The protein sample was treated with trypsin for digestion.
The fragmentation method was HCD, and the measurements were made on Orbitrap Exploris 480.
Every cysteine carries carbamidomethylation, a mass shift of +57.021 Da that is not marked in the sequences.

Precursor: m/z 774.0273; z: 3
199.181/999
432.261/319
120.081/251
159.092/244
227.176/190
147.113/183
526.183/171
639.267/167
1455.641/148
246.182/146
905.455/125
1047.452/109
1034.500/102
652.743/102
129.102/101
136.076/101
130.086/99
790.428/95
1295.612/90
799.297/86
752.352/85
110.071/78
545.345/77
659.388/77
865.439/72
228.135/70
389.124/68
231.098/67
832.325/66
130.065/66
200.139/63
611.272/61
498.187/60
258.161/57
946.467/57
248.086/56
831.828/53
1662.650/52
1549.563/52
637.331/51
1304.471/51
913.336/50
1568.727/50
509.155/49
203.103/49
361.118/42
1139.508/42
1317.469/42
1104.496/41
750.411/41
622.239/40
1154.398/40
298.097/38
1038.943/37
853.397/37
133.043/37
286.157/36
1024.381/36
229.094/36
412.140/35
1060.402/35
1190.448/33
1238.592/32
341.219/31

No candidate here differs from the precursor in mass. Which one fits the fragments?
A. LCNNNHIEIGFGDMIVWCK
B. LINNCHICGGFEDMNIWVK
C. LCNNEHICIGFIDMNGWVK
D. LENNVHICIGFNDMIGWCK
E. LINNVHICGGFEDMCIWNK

B fits best. Matched fragment ions of the b and y series: 1 for A, 19 for B, 3 for C, 1 for D and 4 for E.

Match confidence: firm
Ion assignments: 110.071: H immonium, 120.081: F immonium, 129.102: y1-H2O, 130.086: y1-NH3, 133.043: C(cam) immonium, 147.113: y1, 159.092: W immonium, 199.181: a2, 200.139: int. IN-CO, 227.176: b2, 228.135: int. IN, 229.094: int. NN, 246.182: y2, 258.161: int. WV-CO, 286.157: int. WV, 298.097: int. CH, 341.219: b3, 361.118: int. DMN, 389.124: int. NNC, 412.140: int. NCH, 432.261: y3, 526.183: int. NNCH, 545.345: y4, 659.388: y5, 752.352: b6, 790.428: y6, 853.397: y14^2, 865.439: b7, 905.455: y7, 1034.500: y8, 1038.943: y17-NH3^2, 1047.452: y17^2, 1139.508: b10, 1238.592: y10, 1295.612: y11, 1455.641: y12, 1568.727: y13